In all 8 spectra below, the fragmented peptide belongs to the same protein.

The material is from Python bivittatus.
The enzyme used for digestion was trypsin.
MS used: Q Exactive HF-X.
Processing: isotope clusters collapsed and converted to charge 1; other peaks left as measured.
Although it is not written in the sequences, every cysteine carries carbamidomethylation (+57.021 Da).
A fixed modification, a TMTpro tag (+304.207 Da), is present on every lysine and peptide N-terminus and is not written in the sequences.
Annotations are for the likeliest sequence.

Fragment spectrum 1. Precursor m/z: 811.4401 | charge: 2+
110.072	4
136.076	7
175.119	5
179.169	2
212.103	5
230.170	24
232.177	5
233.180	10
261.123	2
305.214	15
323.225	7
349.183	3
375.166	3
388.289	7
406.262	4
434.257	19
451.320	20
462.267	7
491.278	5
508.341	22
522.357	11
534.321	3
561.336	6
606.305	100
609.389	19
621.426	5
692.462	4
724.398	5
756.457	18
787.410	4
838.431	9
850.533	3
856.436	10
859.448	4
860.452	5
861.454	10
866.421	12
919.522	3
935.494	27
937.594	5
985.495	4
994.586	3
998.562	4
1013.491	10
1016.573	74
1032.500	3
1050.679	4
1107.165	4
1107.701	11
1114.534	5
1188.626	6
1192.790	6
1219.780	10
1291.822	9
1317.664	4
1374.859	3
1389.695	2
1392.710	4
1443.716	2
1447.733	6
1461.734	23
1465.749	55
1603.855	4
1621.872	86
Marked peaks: imm. Y (136.076), int. PY (261.123), tag ion (305.214), a1 (406.262), b1 (434.257), y1 (451.320), b2 (491.278), y2 (508.341), b3 (606.305), y3 (609.389), y4 (756.457), a5 (838.431), b5 (866.421), y5 (919.522), a6 (985.495), y6-H2O (998.562), b6 (1013.491), y6 (1016.573), b7 (1114.534), y8 (1188.626), precursor (1621.872)
Rank 1: EGDPYFTGK (99%)

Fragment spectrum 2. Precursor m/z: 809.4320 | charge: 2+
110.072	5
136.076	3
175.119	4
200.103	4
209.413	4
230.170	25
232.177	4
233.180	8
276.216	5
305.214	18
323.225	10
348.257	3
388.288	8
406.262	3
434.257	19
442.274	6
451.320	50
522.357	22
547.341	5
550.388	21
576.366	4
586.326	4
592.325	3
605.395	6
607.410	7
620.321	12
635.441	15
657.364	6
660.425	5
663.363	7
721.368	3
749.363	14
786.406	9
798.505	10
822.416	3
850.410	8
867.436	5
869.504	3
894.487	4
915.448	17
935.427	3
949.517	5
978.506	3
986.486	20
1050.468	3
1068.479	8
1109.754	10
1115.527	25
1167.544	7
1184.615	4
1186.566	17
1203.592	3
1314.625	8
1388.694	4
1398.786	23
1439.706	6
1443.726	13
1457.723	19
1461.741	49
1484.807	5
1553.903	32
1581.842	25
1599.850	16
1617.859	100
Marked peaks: tag ion (305.214), a1 (406.262), b1 (434.257), y1 (451.320), y2 (550.388), a3 (592.325), b3 (620.321), a4 (721.368), b4 (749.363), a5 (822.416), b5 (850.410), y4 (869.504), b6-H2O (1050.468), b6 (1068.479), b7 (1167.544), y7 (1184.615), precursor (1617.859)
Rank 1: EGEETW[+31.9898]VK (90%)

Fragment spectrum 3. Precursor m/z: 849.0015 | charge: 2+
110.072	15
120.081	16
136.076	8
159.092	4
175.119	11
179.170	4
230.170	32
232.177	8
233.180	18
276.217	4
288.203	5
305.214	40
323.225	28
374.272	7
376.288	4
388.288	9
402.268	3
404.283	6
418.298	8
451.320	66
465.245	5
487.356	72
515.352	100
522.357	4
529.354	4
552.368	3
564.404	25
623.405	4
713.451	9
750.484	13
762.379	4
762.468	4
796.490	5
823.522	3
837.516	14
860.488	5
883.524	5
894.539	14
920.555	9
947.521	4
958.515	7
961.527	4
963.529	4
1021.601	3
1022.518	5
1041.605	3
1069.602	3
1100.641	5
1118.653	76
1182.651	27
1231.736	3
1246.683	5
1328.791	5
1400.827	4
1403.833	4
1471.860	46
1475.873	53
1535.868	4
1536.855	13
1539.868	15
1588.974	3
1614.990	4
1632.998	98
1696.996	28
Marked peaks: imm. W (159.092), tag ion (305.214), a1 (374.272), b1 (402.268), y1 (451.320), a2 (487.356), b2 (515.352), y2 (564.404), b4 (713.451), y3 (750.484), b5-CH4SO (796.490), y4 (837.516), b5 (860.488), b6-CH4SO (883.524), y5-CH4SO (920.555), b6 (947.521), y6-CH4SO (1021.601), b7-CH4SO (1069.602), y7-CH4SO (1118.653), y7 (1182.651), y8-CH4SO (1231.736), b8 (1246.683), precursor (1696.996)
Rank 1: PIPTM[+15.9949]SWLK (95%)

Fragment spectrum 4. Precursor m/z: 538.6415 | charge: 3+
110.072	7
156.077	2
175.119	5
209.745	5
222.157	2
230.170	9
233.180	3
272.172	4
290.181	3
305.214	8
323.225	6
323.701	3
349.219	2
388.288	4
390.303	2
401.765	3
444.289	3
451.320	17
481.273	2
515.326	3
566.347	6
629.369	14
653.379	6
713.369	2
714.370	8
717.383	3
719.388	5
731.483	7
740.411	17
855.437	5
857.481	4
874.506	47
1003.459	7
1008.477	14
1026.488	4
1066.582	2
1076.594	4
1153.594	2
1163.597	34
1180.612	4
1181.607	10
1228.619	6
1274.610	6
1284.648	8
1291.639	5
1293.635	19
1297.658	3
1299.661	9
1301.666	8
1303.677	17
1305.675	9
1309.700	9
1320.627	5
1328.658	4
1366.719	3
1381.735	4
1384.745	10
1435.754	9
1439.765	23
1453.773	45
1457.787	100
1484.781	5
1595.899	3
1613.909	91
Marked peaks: tag ion (305.214), b3^2 (323.701), y1 (451.320), b6^2 (481.273), b2-NH3 (515.326), y2 (566.347), b3-NH3 (629.369), y3 (653.379), y4 (740.411), y5 (855.437), b5-NH3 (857.481), b5 (874.506), y8 (1153.594), b8 (1163.597), precursor (1613.909)
Rank 1: RANIDSSDK (99%)

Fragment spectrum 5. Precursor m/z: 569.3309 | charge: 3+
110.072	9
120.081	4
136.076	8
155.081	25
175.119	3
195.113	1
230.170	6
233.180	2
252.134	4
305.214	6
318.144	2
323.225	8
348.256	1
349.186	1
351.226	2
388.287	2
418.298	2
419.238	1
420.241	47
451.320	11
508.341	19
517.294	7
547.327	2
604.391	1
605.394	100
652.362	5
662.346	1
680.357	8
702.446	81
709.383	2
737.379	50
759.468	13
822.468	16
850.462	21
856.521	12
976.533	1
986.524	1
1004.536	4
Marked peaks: imm. Y (136.076), int. PG (155.081), int. PP (195.113), int. PGP (252.134), tag ion (305.214), int. PYG (318.144), int. PGPP (349.186), b1 (420.241), y1 (451.320), y2 (508.341), b2 (517.294), y3 (605.394), a3 (652.362), b3-H2O (662.346), b3 (680.357), y4 (702.446), a4 (709.383), b4 (737.379), y5 (759.468), a5 (822.468), b5 (850.462), y6 (856.521), b7-H2O (986.524), b7 (1004.536)
Rank 1: DPYGLPGPPGK (99%)

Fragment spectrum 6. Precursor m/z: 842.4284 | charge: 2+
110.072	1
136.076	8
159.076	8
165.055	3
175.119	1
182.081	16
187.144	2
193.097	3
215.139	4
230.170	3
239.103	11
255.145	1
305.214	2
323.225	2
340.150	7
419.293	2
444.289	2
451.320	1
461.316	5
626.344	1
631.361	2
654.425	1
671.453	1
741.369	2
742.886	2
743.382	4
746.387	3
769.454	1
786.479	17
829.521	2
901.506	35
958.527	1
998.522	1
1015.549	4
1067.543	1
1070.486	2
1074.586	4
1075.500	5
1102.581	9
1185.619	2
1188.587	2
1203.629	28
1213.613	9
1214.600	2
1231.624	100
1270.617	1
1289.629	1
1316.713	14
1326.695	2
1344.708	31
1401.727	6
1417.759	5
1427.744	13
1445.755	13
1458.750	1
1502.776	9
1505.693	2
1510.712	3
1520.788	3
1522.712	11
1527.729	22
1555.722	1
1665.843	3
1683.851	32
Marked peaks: imm. Y (136.076), int. TG (159.076), y1 (182.081), int. IT-CO (187.144), int. IT (215.139), y2 (239.103), tag ion (305.214), y3 (340.150), b1 (461.316), b3-NH3 (654.425), b3 (671.453), b12-H2O^2 (742.886), b12-NH3^2 (743.382), b4-NH3 (769.454), b4 (786.479), b5 (901.506), b6 (958.527), b7-NH3 (998.522), b7 (1015.549), a8 (1074.586), b8 (1102.581), a9 (1203.629), b9-H2O (1213.613), b9-NH3 (1214.600), b9 (1231.624), a10 (1316.713), b10-H2O (1326.695), b10 (1344.708), a11 (1417.759), b11-H2O (1427.744), b11 (1445.755), b12 (1502.776), precursor (1683.851)
Rank 1: RPIDDGGSEITGY (99%)

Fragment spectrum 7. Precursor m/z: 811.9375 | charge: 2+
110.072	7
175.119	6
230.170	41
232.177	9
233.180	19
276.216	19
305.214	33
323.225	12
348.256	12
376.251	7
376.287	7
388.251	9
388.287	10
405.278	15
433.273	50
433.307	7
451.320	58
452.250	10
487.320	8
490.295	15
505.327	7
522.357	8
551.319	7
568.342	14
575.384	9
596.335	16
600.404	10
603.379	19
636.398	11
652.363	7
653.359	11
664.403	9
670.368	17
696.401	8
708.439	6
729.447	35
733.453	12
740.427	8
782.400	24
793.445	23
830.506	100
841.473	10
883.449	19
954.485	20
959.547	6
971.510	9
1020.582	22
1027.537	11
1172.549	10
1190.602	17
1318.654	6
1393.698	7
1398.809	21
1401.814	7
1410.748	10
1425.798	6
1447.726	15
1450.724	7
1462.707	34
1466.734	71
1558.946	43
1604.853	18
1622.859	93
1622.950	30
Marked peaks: tag ion (305.214), a1 (405.278), b1 (433.273), y1-H2O (433.307), y1 (451.320), a2 (568.342), b2 (596.335), y2-NH3 (652.363), b3 (653.359), y3 (740.427), b4 (782.400), y4 (841.473), b5 (883.449), b6 (954.485), y6 (1027.537), b7 (1172.549), y7 (1190.602), precursor (1622.859)
Rank 1: QYGETAW[+31.9898]K (90%)

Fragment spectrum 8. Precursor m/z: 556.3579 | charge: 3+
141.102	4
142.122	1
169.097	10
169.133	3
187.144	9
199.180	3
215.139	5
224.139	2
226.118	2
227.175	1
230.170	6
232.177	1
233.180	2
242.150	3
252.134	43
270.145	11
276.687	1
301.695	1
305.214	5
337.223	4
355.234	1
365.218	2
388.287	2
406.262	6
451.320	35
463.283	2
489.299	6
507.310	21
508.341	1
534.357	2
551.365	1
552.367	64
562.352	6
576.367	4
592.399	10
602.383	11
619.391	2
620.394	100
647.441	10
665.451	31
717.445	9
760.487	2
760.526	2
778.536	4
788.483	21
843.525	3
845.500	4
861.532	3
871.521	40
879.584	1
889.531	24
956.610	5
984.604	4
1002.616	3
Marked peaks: int. PA-CO (141.102), int. PA (169.097), int. TL-CO (187.144), int. IL-CO (199.180), int. TL (215.139), int. IL (227.175), int. PAT-H2O (252.134), int. PAT (270.145), y2^2 (276.687), tag ion (305.214), b1 (406.262), y1 (451.320), b2-H2O (489.299), b2 (507.310), y2-H2O (534.357), y2 (552.367), a3 (592.399), b3-H2O (602.383), b3 (620.394), y3-H2O (647.441), y3 (665.451), b4 (717.445), a5 (760.487), y4-H2O (760.526), y4 (778.536), b5 (788.483), a6 (861.532), b6-H2O (871.521), y5 (879.584), b6 (889.531), b7-H2O (984.604), b7 (1002.616)
Rank 1: TTLPATILTK (99%)

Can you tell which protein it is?
Titin (TTN, A0A9F5I8Y1).